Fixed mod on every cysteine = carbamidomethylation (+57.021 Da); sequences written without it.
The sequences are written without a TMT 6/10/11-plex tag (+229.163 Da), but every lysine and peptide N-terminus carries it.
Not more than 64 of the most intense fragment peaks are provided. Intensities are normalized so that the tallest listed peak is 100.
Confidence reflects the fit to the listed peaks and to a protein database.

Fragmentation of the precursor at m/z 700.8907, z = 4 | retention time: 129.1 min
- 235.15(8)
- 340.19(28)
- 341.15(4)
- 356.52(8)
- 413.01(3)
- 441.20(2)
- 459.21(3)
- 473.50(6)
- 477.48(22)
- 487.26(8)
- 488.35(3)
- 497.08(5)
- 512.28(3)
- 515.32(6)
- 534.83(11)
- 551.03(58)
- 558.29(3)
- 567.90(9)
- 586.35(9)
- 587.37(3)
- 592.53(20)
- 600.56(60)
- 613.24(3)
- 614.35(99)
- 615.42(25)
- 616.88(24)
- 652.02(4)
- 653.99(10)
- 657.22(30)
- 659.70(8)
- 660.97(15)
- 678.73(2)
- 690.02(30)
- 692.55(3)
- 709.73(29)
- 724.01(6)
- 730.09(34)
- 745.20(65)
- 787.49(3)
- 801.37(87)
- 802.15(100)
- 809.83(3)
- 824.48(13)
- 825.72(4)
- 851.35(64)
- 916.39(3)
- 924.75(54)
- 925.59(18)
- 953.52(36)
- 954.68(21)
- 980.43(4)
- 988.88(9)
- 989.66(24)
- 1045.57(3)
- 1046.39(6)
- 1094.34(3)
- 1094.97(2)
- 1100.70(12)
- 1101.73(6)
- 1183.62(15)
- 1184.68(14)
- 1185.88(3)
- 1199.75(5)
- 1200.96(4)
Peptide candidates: {"DLGVPLEFVIAPHPAVEQFHTVR": "99%"}
Calculated monoisotopic mass: 2799.5275 Da | Matched intensity: 72% | Bond coverage: 14 of 22 | Source protein: TKL protein kinase (PAPYR_2362, A0ABQ8USJ7) | Protein positions: 211-233 | Taxon: Paratrimastix pyriformis | Measured neutral mass: 2799.534 Da
Annotated peaks: 477.48 [b7²⁺]; 487.26 [a3]; 512.28 [y4]; 515.32 [b3]; 534.83 [y14³⁺]; 551.03 [b8²⁺]; 567.90 [y15³⁺]; 586.35 [a4]; 592.53 [y10²⁺]; 600.56 [b9²⁺]; 614.35 [b4]; 615.42 [b4 isotope]; 616.88 [y16³⁺]; 660.97 [y11²⁺]; 692.55 [b11²⁺]; 709.73 [y12²⁺]; 730.09 [y19³⁺]; 745.20 [y13²⁺]; 787.49 [y6]; 801.37 [y14²⁺]; 824.48 [b6]; 851.35 [y15²⁺]; 916.39 [y7]; 924.75 [y16²⁺]; 953.52 [b7]; 954.68 [b7 isotope]; 988.88 [y17²⁺]; 1045.57 [y18²⁺]; 1094.34 [y19²⁺]; 1100.70 [b8]; 1101.73 [b8 isotope]; 1183.62 [y10]; 1184.68 [y10 isotope]; 1199.75 [b9]

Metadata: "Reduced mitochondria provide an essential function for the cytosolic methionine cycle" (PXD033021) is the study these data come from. The specimen is from Paratrimastix pyriformis. Recorded for this sample: material: cells; tmt channels: differential centrifugation subcellular fractions (LOPIT). Peptides were produced with trypsin as the protease. Instrument used: Orbitrap Fusion. Fragmentation used: CID. The fragment scans are low resolution (about ±0.5 m/z).